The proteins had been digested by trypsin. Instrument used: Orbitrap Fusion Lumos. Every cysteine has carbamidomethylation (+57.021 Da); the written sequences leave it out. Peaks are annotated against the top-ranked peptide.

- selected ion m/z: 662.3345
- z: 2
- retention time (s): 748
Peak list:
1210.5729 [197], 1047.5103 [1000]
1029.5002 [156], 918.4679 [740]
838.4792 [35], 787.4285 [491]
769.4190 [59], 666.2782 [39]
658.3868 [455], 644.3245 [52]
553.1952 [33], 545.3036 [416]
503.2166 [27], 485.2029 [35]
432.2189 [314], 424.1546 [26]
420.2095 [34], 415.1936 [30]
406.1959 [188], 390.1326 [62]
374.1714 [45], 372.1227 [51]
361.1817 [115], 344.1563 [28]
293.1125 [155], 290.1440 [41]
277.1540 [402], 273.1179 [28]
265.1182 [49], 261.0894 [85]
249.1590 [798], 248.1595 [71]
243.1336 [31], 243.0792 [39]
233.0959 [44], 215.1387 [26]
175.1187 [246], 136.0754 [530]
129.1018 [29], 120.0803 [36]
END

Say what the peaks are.
136.0754 is Imm-Y, 175.1187 is y1, 215.1387 is EI-CO internal, 233.0959 is EM-CO internal, 243.0792 is EM-H2O internal, 243.1336 is EI internal, 249.1590 is a2, 261.0894 is EM internal, 265.1182 is YE-CO internal, 273.1179 is y2-NH3, 277.1540 is b2, 290.1440 is y2, 293.1125 is YE internal, 344.1563 is y3-NH3, 361.1817 is y3, 372.1227 is EME-H2O internal, 374.1714 is MEI internal, 390.1326 is EME internal, 406.1959 is b3, 415.1936 is y4-NH3, 424.1546 is YEM internal, 432.2189 is y4, 503.2166 is EMEI internal, 545.3036 is y5, 553.1952 is YEME internal, 658.3868 is y6, 666.2782 is b5, 769.4190 is y7-H2O, 787.4285 is y7, 918.4679 is y8, 1029.5002 is y9-H2O, 1047.5103 is y9, 1210.5729 is y10

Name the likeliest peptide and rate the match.
LYEMEILAADR
Est. probability: 99%

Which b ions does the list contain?
b2, b3 and b5.

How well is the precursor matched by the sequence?
By calculation the m/z is 662.3343, which means an error of +0.3 ppm.

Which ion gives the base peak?
Ion y9 is the peak at m/z 1047.5103: the last 9 residues (EMEILAADR), charge 1+.